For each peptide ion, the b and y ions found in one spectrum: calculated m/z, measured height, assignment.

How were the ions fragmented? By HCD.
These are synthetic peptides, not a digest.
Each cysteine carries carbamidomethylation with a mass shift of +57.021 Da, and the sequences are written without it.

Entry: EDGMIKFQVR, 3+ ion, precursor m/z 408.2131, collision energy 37
175.119	23	y1
245.077	1	b2
274.187	13	y2
275.161	1	y4^2
302.098	2	b3
339.208	17	y5^2
395.750	4	y6^2
402.246	23	y3
461.271	1	y7^2
489.781	2	y8^2
547.295	1	y9^2
549.314	100	y4
677.409	48	y5
790.493	12	y6
921.534	1	y7

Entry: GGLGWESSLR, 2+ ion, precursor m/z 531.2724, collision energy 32
115.050	1	b2
175.119	7	y1
228.134	9	b3
285.156	10	b4
288.203	2	y2
375.235	6	y3
389.198	5	y6^2
417.709	1	y7^2
462.267	40	y4
471.235	5	b5
474.251	2	y8^2
591.310	78	y5
600.278	2	b6
777.389	42	y6
834.410	100	y7
947.495	2	y8

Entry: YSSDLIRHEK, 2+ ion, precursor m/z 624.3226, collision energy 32
147.113	74	y1
251.103	54	b2
276.155	27	y2
398.245	28	y6^2
413.214	56	y3
499.275	39	y8^2
542.791	80	y9^2
569.315	42	y4
682.399	21	y5
795.484	43	y6
835.431	26	b7
910.510	29	y7
972.490	26	b8
997.543	100	y8
1084.575	37	y9

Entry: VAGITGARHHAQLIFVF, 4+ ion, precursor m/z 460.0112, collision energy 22
166.086	79	y1
171.113	6	b2
228.134	1	b3
265.155	4	y2
341.218	1	b4
400.551	2	b12^3
432.246	1	b9^2
438.246	13	b13^3
475.941	4	b14^3
500.775	2	b10^2
524.963	1	b15^3
536.294	2	b11^2
600.323	13	b12^2
656.865	67	b13^2
713.407	100	b14^2
786.942	75	b15^2
863.485	1	b9
1000.544	1	b10
1071.581	1	b11

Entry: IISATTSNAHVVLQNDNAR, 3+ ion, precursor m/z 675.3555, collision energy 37
175.119	21	y1
227.175	34	b2
238.117	2	y4^2
246.156	5	y2
314.207	5	b3
360.199	43	y3
475.226	11	y4
583.307	13	y10^2
589.269	18	y5
618.826	3	y11^2
675.847	6	y12^2
717.327	30	y6
719.363	11	y13^2
769.887	7	y14^2
820.411	7	y15^2
830.411	60	y7
855.930	5	y16^2
899.446	23	y17^2
929.480	100	y8
1028.548	63	y9
1165.607	42	y10
1236.644	17	y11
1350.687	8	y12
1437.719	9	y13

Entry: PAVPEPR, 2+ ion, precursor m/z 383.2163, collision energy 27
169.097	82	b2
175.119	3	y1
249.637	6	y4^2
268.166	22	b3
272.172	45	y2
299.171	2	y5^2
365.218	1	b4
401.214	1	y3
494.261	2	b5
498.267	100	y4
597.336	28	y5
668.373	30	y6